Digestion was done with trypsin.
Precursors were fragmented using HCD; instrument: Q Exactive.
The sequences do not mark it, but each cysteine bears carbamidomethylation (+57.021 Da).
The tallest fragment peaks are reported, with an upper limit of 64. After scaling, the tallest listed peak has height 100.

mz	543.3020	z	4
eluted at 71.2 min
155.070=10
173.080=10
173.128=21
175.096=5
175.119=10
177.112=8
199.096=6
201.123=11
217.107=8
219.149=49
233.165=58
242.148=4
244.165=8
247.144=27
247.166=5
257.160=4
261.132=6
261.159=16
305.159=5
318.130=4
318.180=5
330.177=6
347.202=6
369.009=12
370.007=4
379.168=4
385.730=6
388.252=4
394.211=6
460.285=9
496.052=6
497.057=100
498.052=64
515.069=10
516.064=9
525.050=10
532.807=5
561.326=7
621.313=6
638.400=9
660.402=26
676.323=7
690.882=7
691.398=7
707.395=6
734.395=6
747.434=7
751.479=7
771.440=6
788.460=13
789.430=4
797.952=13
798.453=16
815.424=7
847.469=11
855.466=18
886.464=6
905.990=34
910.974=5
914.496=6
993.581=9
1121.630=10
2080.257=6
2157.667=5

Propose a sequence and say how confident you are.
IFVTDTILRDAHQSLLATR (probable)

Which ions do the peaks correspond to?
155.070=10 n/a
173.080=10 n/a
173.128=21 n/a
175.096=5 n/a
175.119=10 y(1)
177.112=8 n/a
199.096=6 n/a
201.123=11 n/a
217.107=8 n/a
219.149=49 n/a
233.165=58 a(2)
242.148=4 n/a
244.165=8 n/a
247.144=27 n/a
247.166=5 n/a
257.160=4 n/a
261.132=6 n/a
261.159=16 b(2)
305.159=5 n/a
318.130=4 internal TDT
318.180=5 n/a
330.177=6 y(3)-NH3
347.202=6 y(3)
369.009=12 n/a
370.007=4 n/a
379.168=4 n/a
385.730=6 y(7)-H2O 2+
388.252=4 n/a
394.211=6 n/a
460.285=9 y(4)
496.052=6 n/a
497.057=100 n/a
498.052=64 n/a
515.069=10 n/a
516.064=9 n/a
525.050=10 n/a
532.807=5 n/a
561.326=7 n/a
621.313=6 n/a
638.400=9 n/a
660.402=26 y(6)
676.323=7 n/a
690.882=7 y(12) 2+
691.398=7 n/a
707.395=6 n/a
734.395=6 n/a
747.434=7 y(13) 2+
751.479=7 n/a
771.440=6 y(7)-NH3
788.460=13 y(7)
789.430=4 n/a
797.952=13 y(14) 2+
798.453=16 y(14) 2+ M+1
815.424=7 n/a
847.469=11 n/a
855.466=18 y(15) 2+
886.464=6 n/a
905.990=34 y(16) 2+
910.974=5 n/a
914.496=6 n/a
993.581=9 n/a
1121.630=10 n/a
2080.257=6 n/a
2157.667=5 n/a

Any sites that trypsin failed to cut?
1 altogether: after R9.

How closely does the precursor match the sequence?
The theoretical value, m/z 543.3049, yields a relative error of -5.4 ppm.

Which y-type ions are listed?
y1, y3, y4, y6, y7, y12, y13, y14, y15 and y16.

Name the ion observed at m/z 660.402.
What appears at m/z 660.402 is y(6), namely the last 6 residues (SLLATR), charge 1+.